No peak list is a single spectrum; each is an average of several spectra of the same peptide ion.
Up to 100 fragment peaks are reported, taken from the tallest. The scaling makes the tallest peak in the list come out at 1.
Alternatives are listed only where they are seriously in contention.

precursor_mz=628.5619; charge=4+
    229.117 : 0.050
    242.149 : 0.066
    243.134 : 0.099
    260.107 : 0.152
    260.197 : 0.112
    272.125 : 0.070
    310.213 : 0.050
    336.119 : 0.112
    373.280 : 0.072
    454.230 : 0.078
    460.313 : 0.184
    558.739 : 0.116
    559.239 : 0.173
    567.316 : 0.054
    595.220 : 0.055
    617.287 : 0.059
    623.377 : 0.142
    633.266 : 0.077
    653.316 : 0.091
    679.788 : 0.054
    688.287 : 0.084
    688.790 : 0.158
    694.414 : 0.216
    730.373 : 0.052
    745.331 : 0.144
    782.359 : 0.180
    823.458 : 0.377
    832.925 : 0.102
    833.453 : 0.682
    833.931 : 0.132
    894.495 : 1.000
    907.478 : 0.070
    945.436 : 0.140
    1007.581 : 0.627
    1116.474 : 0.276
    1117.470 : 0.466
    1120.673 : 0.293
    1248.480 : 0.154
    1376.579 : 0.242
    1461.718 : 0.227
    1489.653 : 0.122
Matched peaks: y2 260.197, y3 373.280, y4 460.313, y5 623.377, y6 694.414, y7 823.458, y8 894.495, y9 1007.581, y10 1120.673, b10 1116.474, b10^2 558.739, internal QL 242.149, internal IE 243.134, internal AEA 272.125, internal YGD 336.119
Ranking:
#1 MVHNGIEYGDM(ox)QLIAEAYSLLK 85%
Modifications: oxidation on M11; Molecular formula: C111H175N27O35S2; Calculated monoisotopic mass: 2510.2185 Da; Bond coverage: 10 of 21; From protein: 6-phosphogluconate dehydrogenase, decarboxylating (gnd, P00350); Residues whose order the peaks leave open: M1-D10, M11-Q12, L21-K22

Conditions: The sample under study is from Escherichia coli. The spectra were recorded with HCD fragmentation.